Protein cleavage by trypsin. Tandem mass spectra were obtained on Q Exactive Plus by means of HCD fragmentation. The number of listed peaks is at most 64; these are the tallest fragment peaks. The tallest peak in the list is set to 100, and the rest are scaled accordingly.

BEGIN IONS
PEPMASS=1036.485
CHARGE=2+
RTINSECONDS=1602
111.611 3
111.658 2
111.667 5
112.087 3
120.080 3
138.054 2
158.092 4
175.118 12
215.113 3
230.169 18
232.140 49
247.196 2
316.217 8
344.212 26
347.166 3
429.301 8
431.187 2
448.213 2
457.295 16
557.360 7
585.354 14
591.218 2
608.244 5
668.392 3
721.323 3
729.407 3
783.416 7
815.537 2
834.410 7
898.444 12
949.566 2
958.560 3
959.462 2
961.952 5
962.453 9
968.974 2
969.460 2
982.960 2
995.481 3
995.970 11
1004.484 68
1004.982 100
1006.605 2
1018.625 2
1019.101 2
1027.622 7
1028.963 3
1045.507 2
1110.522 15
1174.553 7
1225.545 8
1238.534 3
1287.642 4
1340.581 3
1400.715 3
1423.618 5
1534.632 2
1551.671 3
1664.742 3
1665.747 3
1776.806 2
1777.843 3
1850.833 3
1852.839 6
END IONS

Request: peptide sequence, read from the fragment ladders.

The neutral mass is 2070.955 Da for the 2+ precursor at m/z 1036.485.

y ladder, starting at 19.018 for water plus a proton, read from the C-terminus:
y1 175.118: +156.100 = R
y2 232.140: +57.022 = G
y3 347.166: +115.026 = D
y4 448.213: +101.047 = T
y5 608.244: +160.031 = C(+57.02)
y6 721.323: +113.079 = L/I
y7 834.410: +113.087 = L/I
y9 1110.522: +276.112 = a gap that may be E + F (this step gives no order)
y10 1225.545: +115.023 = D
y11 1340.581: +115.036 = D
Intact peptide (MH+) less the final y ion: 731.38 = a gap, left open

b series, read from the N-terminus, beginning at a proton (1.007):
b1 344.212: +343.205 = N with the terminal +229.16
b2 457.295: +113.083 = L/I
b3 585.354: +128.059 = Q

Joining the ladders at b 585.354 and y 1340.581: 147.03 = M(+15.99)

Together the steps give (tmt)-NLQM(ox)DD<gap 276.112>LLC(cam)TDGR, with each open stretch written as its mass. Read L as L or I.

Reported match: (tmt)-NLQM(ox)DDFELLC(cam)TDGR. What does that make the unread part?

FE weighs 276.111, for the gap of 276.112.
Whole peptide: calculated 2070.955 Da, measured 2070.955.

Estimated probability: 99%
Annotated peaks:
- 1004.982: p-CH4SO++ M+1
- 1004.484: p-CH4SO++
- 232.140: y2
- 344.212: b1
- 230.169: intact tag
- 457.295: b2
- 1110.522: y9
- 585.354: b3
- 175.118: y1
- 898.444: b6-CH4SO
- 429.301: a2
- 1225.545: y10
- 316.217: a1
- 783.416: b5-CH4SO
- 834.410: y7
- 1174.553: b8-CH4SO
- 557.360: a3
- 608.244: y5
- 1423.618: y12-CH4SO
- 158.092: y1-NH3
- 1287.642: b9-CH4SO
- 1340.581: y11
- 120.080: imm. F
- 1665.747: y14-CH4SO M+1
- 347.166: y3
- 721.323: y6
- 1400.715: b10-CH4SO
- 1664.742: y14-CH4SO
- 215.113: y2-NH3
- 112.087: imm. R-NH3
- 1551.671: y13-CH4SO
- 668.392: b4-CH4SO
- 591.218: y5-NH3
- 448.213: y4
- 1045.507: b7-CH4SO
- 431.187: y4-NH3